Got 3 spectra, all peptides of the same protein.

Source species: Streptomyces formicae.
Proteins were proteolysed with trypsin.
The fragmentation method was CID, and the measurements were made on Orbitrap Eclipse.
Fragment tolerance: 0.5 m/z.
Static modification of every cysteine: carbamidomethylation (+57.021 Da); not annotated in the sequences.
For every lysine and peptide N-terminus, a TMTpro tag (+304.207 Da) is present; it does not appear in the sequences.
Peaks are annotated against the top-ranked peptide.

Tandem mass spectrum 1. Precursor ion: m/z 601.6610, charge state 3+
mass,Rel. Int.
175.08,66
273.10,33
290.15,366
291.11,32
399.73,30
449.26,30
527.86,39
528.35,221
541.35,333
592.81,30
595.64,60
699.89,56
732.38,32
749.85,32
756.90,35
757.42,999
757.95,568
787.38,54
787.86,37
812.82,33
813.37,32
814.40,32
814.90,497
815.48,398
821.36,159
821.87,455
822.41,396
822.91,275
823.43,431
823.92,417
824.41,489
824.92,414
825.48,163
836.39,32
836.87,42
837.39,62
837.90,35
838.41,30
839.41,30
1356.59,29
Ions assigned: 175.08 is y1, 290.15 is y2, 837.39 is y4, 449.26 is b2, 732.38 is b4, 699.89 is b7^2, 757.42 is b8^2, 814.90 is b9^2, 273.10 is y2-NH3, 528.35 is b3-H2O, 595.64 is parent-H2O^3
Putative peptide: SGPWSFKDDR
Chance of being right: 99%

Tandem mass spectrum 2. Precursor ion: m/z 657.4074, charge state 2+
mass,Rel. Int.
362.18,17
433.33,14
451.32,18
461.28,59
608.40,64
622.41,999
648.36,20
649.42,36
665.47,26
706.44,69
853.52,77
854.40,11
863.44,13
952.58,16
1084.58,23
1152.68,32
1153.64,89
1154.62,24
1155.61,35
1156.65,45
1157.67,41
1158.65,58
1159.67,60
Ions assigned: 451.32 is y1, 649.42 is y3, 706.44 is y4, 853.52 is y5, 952.58 is y6, 461.28 is b2, 608.40 is b3, 665.47 is b4, 863.44 is b6, 854.40 is y5+i
Putative peptide: GVFGPTK
Chance of being right: 99%

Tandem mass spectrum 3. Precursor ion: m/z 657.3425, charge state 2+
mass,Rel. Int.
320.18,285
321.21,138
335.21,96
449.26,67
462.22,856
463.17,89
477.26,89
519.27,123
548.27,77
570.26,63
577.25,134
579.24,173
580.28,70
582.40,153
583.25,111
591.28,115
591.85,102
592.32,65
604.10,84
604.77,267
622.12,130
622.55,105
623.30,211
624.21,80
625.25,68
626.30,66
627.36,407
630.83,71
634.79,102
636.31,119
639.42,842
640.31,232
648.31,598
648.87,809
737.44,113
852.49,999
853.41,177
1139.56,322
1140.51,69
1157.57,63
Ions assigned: 462.22 is y4, 577.25 is y5, 853.41 is y7, 737.44 is b3, 852.49 is b4, 1139.56 is b7, 570.26 is b7^2, 591.28 is b2-NH3, 648.31 is parent-H2O^2, 463.17 is y4+i, 1140.51 is b7+i
Putative peptide: RFEDASER
Chance of being right: 98%

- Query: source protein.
  Desferrioxamine E transporter (KY5_2920, A0A291Q8Q3).

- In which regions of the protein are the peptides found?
  SGPWSFKDDR (52-61), GVFGPTK (93-99), RFEDASER (207-214).

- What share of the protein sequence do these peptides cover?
  Covered residues: 25/355 (7%).